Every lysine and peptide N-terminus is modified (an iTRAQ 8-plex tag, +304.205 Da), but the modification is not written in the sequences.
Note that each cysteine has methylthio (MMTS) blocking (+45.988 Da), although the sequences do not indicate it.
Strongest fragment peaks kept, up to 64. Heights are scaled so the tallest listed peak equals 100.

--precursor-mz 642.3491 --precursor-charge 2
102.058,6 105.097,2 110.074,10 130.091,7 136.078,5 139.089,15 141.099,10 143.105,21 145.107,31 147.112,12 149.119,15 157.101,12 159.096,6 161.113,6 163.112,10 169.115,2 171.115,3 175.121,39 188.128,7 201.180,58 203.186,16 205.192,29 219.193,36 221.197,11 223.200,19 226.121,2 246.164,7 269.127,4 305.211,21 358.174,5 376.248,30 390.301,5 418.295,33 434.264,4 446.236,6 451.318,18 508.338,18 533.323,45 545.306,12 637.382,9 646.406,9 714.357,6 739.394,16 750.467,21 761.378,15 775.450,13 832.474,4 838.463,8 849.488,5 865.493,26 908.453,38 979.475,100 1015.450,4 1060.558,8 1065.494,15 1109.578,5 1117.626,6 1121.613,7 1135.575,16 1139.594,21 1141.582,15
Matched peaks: 175.12 (y1+), 446.24 (y4+), 545.31 (y5+), 761.38 (y7+), 908.45 (y8+), 376.25 (b1+), 739.39 (b4+), 838.46 (b5+), 1109.58 (b8+), 358.17 (y3-NH3+), 305.21 (intact tag)
Best candidate: AFSEVAAER 98%
Elemental formula: C49[13C]7H90N15[15N]O18; Backbone bonds with an ion: 5 of 8; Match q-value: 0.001; Stretches of unproven order: S3-E4, A6-E8

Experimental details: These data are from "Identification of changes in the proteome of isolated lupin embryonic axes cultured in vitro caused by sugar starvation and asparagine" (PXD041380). Organisms in this study: Lupinus albus and Lupinus mutabilis. Sample conditions: material: embryonic axes; time: 96 h in vitro culture; medium: Heller medium. The sample was digested using trypsin. Measurements were performed with Q Exactive as the instrument.